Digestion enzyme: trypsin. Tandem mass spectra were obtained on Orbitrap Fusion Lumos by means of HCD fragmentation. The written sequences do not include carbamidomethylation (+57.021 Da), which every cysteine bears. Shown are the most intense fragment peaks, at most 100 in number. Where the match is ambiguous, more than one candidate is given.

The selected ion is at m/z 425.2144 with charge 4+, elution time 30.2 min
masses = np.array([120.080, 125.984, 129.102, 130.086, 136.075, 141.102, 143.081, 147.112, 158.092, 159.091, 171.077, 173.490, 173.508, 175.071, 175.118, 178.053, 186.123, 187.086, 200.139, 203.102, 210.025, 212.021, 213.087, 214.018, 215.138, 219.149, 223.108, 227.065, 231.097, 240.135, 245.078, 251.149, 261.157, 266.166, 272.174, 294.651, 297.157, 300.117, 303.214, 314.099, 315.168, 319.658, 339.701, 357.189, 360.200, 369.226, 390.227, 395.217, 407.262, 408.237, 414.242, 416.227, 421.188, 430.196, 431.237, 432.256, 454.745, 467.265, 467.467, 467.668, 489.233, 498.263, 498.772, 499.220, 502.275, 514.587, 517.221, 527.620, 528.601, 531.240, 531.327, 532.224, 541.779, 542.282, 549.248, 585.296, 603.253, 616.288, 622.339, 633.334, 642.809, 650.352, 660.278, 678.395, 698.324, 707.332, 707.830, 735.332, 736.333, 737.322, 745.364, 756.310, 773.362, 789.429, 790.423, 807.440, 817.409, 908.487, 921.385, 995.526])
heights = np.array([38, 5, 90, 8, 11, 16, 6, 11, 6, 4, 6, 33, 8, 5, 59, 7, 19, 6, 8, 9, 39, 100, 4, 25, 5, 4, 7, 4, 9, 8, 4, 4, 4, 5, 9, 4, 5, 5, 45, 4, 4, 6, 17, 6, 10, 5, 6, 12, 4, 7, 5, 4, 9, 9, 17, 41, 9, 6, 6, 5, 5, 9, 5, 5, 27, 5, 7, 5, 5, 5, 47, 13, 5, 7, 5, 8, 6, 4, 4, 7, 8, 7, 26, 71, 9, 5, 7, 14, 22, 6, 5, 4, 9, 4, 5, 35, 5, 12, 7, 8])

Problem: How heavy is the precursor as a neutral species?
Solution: 1696.828 Da, obtained as 4 × (m/z − 1.00728).

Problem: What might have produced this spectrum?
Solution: {"VGKEDSSSTEFVEKR": "99%"}

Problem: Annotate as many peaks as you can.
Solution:
  120.080 imm. F
  129.102 a2
  158.092 y1-NH3
  175.071 SS internal
  175.118 y1
  186.123 GK internal
  203.102 TE-CO internal
  213.087 TE-H2O internal
  227.065 ED-H2O internal
  231.097 TE internal
  245.078 ED internal
  266.166 y4²⁺
  297.157 GKE-H2O internal
  303.214 y2
  315.168 GKE internal
  339.701 y5²⁺
  395.217 y6-H2O²⁺
  414.242 b4
  430.196 GKED internal
  432.256 y3
  454.745 y7²⁺
  498.263 y8²⁺
  514.587 y13³⁺
  531.327 y4
  541.779 y9²⁺
  542.282 y9²⁺ iso1
  585.296 y10²⁺
  616.288 b6
  642.809 y11²⁺
  678.395 y5
  698.324 b13²⁺
  707.332 y12²⁺
  707.830 y12²⁺ iso1
  789.429 y6-H2O
  807.440 y6
  908.487 y7
  995.526 y8

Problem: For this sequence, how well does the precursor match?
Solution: From the calculated m/z, 425.2140, an error of +1.0 ppm follows.

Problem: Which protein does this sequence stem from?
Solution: Sorting nexin-2 (Snx2, Q9CWK8), residues 221 to 235.

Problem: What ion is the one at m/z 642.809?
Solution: At m/z 642.809: y11²⁺, corresponding to the last 11 residues (DSSSTEFVEKR), charge 2+.

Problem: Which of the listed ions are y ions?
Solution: y1, y2, y3, y4, y5, y6, y7, y8, y9, y10, y11, y12 and y13.